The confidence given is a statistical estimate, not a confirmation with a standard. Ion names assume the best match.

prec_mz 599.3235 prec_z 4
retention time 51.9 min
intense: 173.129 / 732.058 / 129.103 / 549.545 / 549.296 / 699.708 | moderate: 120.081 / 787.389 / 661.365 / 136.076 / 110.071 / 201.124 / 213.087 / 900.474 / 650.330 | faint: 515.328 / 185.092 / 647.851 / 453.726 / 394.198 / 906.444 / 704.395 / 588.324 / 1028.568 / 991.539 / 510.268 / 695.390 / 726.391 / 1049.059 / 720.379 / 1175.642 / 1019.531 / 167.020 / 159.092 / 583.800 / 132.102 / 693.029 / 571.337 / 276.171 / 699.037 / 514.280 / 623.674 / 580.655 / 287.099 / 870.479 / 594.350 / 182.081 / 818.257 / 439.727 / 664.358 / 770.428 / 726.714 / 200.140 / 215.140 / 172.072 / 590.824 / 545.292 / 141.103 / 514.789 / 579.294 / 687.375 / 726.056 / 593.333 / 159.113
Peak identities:
m/z 579.294: y5
m/z 650.330: y6 +A
m/z 787.389: y7 +H
m/z 394.198: y7²⁺
m/z 900.474: y8 +I
m/z 1028.568: y9 +K
m/z 514.789: y9²⁺
m/z 1175.642: y10 +F
m/z 588.324: y10²⁺
m/z 870.479: y15²⁺
m/z 580.655: y15³⁺
m/z 623.674: y16³⁺ +E
m/z 991.539: y17²⁺ +L
m/z 661.365: y17³⁺
m/z 1049.059: y18²⁺ +D
m/z 699.708: y18³⁺
m/z 732.058: y19³⁺ +P
m/z 549.296: y19⁴⁺
m/z 201.124: b2 +SL
m/z 704.395: y12-H2O²⁺
m/z 173.129: a2
m/z 185.092: internal-PD-CO
m/z 213.087: internal-PD
m/z 276.171: internal-FK
m/z 110.071: immonium H
m/z 120.081: immonium F
m/z 549.545: y19⁴⁺ iso1
Best match: SLPDLEGRTHIFKIHARSMSV
Confidence: 99%
Mods: none | Chemical formula: C105H172N32O30S | Precursor mass error: +0.5 ppm | Intensity explained: 68% | Backbone bonds with an ion: 11 of 20 | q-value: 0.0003 | Protein match: 26S proteasome regulatory subunit 7 (PSMC2, P35998) | Location: 344-364 | Neutral mass: 2393.265 Da

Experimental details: Species listed for the study: Escherichia coli and Homo sapiens. Experimental condition: strain: A549; material: cells. Sample preparation did not include digestion with a protease. Fragment spectra were generated by HCD and measured on Orbitrap Exploris 480.